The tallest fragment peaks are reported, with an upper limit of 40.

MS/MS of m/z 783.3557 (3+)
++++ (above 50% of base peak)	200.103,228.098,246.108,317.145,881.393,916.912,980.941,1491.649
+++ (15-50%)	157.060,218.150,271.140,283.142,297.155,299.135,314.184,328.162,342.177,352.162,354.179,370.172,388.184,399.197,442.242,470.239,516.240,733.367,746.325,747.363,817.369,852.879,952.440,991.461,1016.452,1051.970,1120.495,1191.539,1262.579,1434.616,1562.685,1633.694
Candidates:
1. SSAAAGAAGAAAGGDAAEEEKEEEAK	confident
Formula: C93H150N28O43
Calculated mass: 2347.0412 Da
Bond coverage: 17 of 25
Stretches of unproven order: S1-A3, G14-D15, K21-E24, A25-K26
Peak identities:
b(2)-H2O 157.060
AAG internal 200.103
y(2) 218.150
b(3)-H2O 228.098
b(3) 246.108
AAAG internal 271.140
b(4)-H2O 299.135
b(4) 317.145
b(5)-H2O 370.172
b(5) 388.184
b(7) 516.240
y(6) 733.367
y(14)++ 746.325
y(16)++ 817.369
y(17)++ 852.879
y(18)++ 881.393
y(19)++ 916.912
y(20)++ 952.440
y(21)++ 980.941
y(8) 991.461
y(22)++ 1016.452
y(23)++ 1051.970
y(9) 1120.495
y(10) 1191.539
y(11) 1262.579
y(13) 1434.616
y(14) 1491.649
y(15) 1562.685
y(16) 1633.694

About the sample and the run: Proteins were digested with trypsin. Acquired with HCD fragmentation.